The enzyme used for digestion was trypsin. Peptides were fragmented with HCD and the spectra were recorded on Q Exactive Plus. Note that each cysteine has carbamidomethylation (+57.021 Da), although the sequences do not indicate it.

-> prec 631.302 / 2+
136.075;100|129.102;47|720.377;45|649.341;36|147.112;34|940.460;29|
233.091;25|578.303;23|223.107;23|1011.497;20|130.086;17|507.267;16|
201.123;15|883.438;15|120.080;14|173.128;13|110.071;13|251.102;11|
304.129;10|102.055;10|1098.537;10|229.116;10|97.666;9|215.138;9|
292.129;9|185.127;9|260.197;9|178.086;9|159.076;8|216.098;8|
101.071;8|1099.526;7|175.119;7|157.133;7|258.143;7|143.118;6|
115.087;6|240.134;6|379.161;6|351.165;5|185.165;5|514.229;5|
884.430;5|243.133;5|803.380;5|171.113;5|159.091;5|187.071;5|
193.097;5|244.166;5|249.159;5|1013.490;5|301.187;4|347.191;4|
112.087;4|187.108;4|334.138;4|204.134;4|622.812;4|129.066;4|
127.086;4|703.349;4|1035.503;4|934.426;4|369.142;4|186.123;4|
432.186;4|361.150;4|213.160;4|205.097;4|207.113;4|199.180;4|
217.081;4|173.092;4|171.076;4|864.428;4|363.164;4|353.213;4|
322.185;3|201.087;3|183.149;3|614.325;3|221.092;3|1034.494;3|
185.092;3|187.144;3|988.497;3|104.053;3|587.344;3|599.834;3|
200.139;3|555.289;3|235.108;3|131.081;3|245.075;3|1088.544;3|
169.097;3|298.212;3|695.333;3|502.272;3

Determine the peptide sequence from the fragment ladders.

Precursor (2+) at m/z 631.302: neutral mass 1260.589 Da.

Series: y; read from: C-terminus; start: water plus a proton (19.018):
y2 322.185: +303.167 = tentatively F + R, order unknown
y4 507.267: +185.082 = tentatively A + N, or G + Q, order unknown
y5 578.303: +71.036 = A
y6 649.341: +71.038 = A
y7 720.377: +71.036 = A
y8 883.438: +163.061 = Y
y9 940.460: +57.022 = G
y10 1011.497: +71.037 = A
y11 1098.537: +87.040 = S
Final y -> MH+: 163.06 = Y

Beginning at a proton (1.007), read the b ions from the N-terminus:
b2 251.102: +250.095 = tentatively S + Y, order unknown
b? 379.161: +128.059 = tentatively Q, or A + G, order unknown

What the steps support is YSAGYAAA[185.082][303.167]; they leave the rest open.

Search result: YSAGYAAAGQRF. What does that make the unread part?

185.082: GQ, 185.080 by calculation
303.167: RF, 303.170 by calculation
Peptide mass: 1260.589 Da (calculated).

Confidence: firm
Identified fragments: y2 = 322.19 | y4 = 507.27 | y5 = 578.30 | y6 = 649.34 | y7 = 720.38 | y8 = 883.44 | y9 = 940.46 | y10 = 1011.50 | y11 = 1098.54 | b2 = 251.10 | b4 = 379.16 | y7-NH3 = 703.35 | b2-H2O = 233.09 | b3-H2O = 304.13 | b4-H2O = 361.15 | a2 = 223.11 | a4 = 351.17 | int. AG = 129.07 | int. SA-CO = 131.08 | int. SA = 159.08 | int. GY-CO = 193.10 | int. YA-CO = 207.11 | int. SAG = 216.10 | int. GY = 221.09 | int. YA = 235.11 | int. AGY = 292.13 | int. AGYA = 363.16 | immonium Q = 101.07 | immonium R-NH3 = 112.09 | immonium F = 120.08 | immonium Y = 136.08